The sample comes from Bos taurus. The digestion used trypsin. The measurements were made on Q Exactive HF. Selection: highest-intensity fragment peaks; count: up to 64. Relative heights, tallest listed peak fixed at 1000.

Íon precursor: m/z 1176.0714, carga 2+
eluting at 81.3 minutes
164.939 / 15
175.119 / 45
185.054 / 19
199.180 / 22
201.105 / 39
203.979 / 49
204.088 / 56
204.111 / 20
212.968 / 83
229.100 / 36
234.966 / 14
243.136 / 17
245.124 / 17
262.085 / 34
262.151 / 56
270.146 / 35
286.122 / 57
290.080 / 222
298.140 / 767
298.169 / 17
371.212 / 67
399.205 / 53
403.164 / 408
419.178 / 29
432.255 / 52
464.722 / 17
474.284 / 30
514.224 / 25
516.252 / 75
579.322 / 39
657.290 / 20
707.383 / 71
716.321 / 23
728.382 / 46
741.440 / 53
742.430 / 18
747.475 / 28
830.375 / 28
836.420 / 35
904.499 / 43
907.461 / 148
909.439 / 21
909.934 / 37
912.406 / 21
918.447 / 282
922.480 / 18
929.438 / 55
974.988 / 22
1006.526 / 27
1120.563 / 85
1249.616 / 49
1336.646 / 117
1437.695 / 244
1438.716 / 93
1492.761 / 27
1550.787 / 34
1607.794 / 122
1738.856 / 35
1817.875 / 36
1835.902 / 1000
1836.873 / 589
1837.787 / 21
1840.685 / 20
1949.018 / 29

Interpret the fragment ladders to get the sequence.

A precursor at m/z 1176.0714 with charge 2+ means a neutral mass of 2350.128 Da.

The y series is read from the C-terminus and starts from water plus a proton (19.018):
y1 175.119: +156.101 = R
y2 262.151: +87.032 = S
y4 432.255: +170.104 = a gap, perhaps A + V, or G + L/I
y5 579.322: +147.067 = F
y6 707.383: +128.061 = Q
y7 836.420: +129.037 = E
y8 907.461: +71.041 = A
y9 1006.526: +99.065 = V
y10 1120.563: +114.037 = N
y11 1249.616: +129.053 = E
y12 1336.646: +87.030 = S
y13 1437.695: +101.049 = T
y14 1550.787: +113.092 = L/I
y15 1607.794: +57.007 = G
y17 1835.902: +228.108 = a gap, perhaps D + L/I, or E + V, or M + P
Subtracting the last y ion from MH+: 515.23 = an unread stretch

For the b series, read from the N-terminus and start from a proton (1.007):
b2 290.080: +289.073 = a gap, perhaps C(+71.04) + D
b3 403.164: +113.084 = L/I
b4 516.252: +113.088 = L/I

These singly charged ions give only part of the sequence: [289.073]LL[228.108]GLTSENVAEQF[170.104]SR. Each L may be isoleucine.

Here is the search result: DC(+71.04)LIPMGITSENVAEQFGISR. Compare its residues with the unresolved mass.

The gap of 289.073 is DC(+71.04), calculated 289.073.
The gap of 228.108 is PM, calculated 228.093.
The gap of 170.104 is GI, calculated 170.106.
Total: 2350.130 Da calculated, 2350.128 Da from the precursor.

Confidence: 0.99
Marked peaks: y1 175.119, y2 262.151, y4 432.255, y5 579.322, y6 707.383, y7 836.420, y8 907.461, y9 1006.526, y10 1120.563, y11 1249.616, y12 1336.646, y13 1437.695, y14 1550.787, y15 1607.794, y16 1738.856, y17 1835.902, y17^2 918.447, y18 1949.018, y18^2 974.988, b2 290.080, b3 403.164, b4 516.252, y2-NH3 245.124, y17-H2O 1817.875, y17-H2O^2 909.439, y17-NH3^2 909.934, a2 262.085, int(PM-CO) 201.105, int(PM) 229.100, int(PMG) 286.122, int(IPMG) 399.205